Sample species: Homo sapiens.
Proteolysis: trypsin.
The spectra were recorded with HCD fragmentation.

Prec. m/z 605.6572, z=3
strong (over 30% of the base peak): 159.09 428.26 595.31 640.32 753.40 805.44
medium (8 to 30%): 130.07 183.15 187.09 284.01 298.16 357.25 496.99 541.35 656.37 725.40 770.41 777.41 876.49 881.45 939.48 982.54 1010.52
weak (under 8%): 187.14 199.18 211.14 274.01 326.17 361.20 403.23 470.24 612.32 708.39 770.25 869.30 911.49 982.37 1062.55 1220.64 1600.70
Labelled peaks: {"y2": 361.20, "y4": 595.31, "y4²⁺": 298.16, "y5": 708.39, "y6": 805.44, "y6²⁺": 403.23, "y7": 876.49, "y8": 1062.55, "b6": 640.32, "b7": 753.40, "b8": 939.48, "b8²⁺": 470.24, "b9": 1010.52, "b11": 1220.64, "a6": 612.32, "a7": 725.40, "a8": 911.49, "int. PL-CO": 183.15, "int. PL": 211.14, "imm W": 159.09}
Leading candidate: (-17.03)-QRPGFAIWAPLPHWR
Reliability: 99%
Lower-ranked matches: -
Modifications: cyclisation to pyroglutamate on the N-terminus | Elemental formula: C89H123N25O17 | Calculated mass: 1813.9529 Da | Precursor error: -1.7 ppm | Intensity explained: 69% | Protein match: Putative uncharacterized protein CDRT15P3 (CDRT15P3, P0DPF6) | Residues the ladder does not order: Q1-A6, P12-H13, W14-R15